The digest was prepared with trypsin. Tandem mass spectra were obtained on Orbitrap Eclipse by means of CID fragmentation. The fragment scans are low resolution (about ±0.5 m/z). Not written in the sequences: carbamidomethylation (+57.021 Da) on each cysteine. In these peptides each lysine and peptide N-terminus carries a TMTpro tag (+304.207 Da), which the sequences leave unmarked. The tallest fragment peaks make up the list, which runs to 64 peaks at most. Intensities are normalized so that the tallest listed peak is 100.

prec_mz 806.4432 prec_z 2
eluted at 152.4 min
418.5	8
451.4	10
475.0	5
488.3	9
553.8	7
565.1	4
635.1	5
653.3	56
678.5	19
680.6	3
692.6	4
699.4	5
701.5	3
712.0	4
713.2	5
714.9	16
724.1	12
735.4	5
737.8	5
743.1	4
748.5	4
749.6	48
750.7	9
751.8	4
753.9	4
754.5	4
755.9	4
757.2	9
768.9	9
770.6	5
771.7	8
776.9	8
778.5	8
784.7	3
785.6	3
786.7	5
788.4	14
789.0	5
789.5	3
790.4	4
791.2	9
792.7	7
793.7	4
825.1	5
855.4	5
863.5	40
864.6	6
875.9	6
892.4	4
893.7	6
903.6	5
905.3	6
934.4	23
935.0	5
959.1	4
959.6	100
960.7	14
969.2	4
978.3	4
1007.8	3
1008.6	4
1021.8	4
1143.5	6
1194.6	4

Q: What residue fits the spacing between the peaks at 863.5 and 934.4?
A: Measured gap 70.9 versus residue mass 71.0: a match to alanine (A).

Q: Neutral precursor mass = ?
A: 1610.872 Da = 2 × (m/z − 1.00728).

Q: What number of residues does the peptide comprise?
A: It contains 11 residues.

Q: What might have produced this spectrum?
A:
  LFLAPLPCTEF (firm)

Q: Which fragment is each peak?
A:
- b1, 418.5
- y5, 653.3
- b3, 678.5
- b4, 749.6
- b4+i, 750.7
- y7, 863.5
- y7+i, 864.6
- y8, 934.4
- b6, 959.6
- b6+i, 960.7
- y10, 1194.6

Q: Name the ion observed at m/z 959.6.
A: It is b6 at m/z 959.6: the first 6 residues (LFLAPL), charge 1+.

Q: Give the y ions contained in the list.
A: y5, y7, y8 and y10.

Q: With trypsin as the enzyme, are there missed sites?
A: No missed cleavages.

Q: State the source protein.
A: Arf-GAP with GTPase, ANK repeat and PH domain-containing protein 1 (Agap1, Q8BXK8), residues 720 to 730.